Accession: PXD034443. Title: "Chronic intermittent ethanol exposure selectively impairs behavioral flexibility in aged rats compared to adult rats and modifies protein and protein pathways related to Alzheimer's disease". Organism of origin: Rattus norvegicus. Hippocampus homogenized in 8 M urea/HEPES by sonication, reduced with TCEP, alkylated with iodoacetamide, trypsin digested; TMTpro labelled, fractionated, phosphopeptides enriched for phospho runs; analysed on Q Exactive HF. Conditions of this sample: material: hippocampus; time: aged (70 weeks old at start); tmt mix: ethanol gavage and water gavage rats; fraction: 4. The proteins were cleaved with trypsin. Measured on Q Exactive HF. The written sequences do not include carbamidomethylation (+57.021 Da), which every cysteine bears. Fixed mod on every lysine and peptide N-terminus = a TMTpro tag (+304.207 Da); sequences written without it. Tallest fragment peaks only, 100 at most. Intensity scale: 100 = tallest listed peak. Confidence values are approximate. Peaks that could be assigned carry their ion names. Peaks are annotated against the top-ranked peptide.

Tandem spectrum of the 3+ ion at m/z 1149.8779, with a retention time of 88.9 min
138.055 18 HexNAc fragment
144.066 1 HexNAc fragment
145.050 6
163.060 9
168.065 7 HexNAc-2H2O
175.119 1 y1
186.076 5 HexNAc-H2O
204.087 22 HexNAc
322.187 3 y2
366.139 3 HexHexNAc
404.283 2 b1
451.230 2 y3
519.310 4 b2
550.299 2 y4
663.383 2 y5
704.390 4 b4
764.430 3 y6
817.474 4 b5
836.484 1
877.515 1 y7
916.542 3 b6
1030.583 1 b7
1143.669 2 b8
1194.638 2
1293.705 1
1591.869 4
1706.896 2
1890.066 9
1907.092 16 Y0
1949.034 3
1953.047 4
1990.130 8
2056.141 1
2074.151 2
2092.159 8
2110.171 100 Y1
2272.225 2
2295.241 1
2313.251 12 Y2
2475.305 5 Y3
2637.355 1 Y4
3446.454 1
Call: VDGQLVN[Glycan:HexNAc2Hex7]LTLVEFR, probability 90%
Mods: an N-glycan of composition HexNAc2Hex7 on N7
Molecular formula: C138[13C]7H240N22[15N]2O70
Theoretical neutral mass: 3446.6134 Da
Share of listed intensity explained: 78%
Order taken from the database: G3-Q4